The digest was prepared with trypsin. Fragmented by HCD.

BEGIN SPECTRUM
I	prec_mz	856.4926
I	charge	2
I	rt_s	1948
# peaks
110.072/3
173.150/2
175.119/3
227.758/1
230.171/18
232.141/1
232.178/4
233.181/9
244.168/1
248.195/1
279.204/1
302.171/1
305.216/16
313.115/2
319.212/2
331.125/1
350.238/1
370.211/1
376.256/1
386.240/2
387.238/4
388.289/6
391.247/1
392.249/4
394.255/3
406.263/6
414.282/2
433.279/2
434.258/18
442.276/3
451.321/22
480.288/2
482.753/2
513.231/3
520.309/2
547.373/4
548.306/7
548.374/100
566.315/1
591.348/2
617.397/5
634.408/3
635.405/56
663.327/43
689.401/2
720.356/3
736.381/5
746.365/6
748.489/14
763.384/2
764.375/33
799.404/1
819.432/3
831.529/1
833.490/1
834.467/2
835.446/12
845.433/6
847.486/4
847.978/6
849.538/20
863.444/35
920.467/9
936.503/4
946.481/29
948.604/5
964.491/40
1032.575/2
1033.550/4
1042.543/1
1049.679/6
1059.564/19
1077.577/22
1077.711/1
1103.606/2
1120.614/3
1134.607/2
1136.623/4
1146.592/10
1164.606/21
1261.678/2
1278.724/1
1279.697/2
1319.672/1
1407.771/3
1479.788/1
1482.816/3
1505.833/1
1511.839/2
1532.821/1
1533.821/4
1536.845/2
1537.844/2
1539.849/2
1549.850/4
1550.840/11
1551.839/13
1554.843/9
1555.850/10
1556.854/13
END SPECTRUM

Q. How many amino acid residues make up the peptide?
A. 10 amino acid residues.

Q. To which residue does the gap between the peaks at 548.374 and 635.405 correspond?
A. Taking the difference yields 87.031, in agreement with serine (S), residue mass 87.032.

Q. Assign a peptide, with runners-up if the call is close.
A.
#1 [+304.2071]-ENDTVTISPK[+304.2071] (0.99)

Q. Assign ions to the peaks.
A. 302.171 internal-TVT, 305.216 cleaved tag, 313.115 internal-NDT-H2O, 331.125 internal-NDT, 406.263 a1+, 434.258 b1+, 451.321 y1+, 520.309 a2+, 548.306 b2+, 548.374 y2+, 617.397 y3-H2O+, 635.405 y3+, 663.327 b3+, 736.381 a4+, 746.365 b4-H2O+, 748.489 y4+, 764.375 b4+, 831.529 y5-H2O+, 835.446 a5+, 845.433 b5-H2O+, 847.486 precursor-H2O++, 847.978 precursor-NH3++, 849.538 y5+, 863.444 b5+, 936.503 a6+, 946.481 b6-H2O+, 948.604 y6+, 964.491 b6+, 1059.564 b7-H2O+, 1077.577 b7+, 1146.592 b8-H2O+, 1164.606 b8+, 1278.724 y9+

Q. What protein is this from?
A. Transcription factor 20 (TCF20, Q9UGU0), residues 1515 to 1524.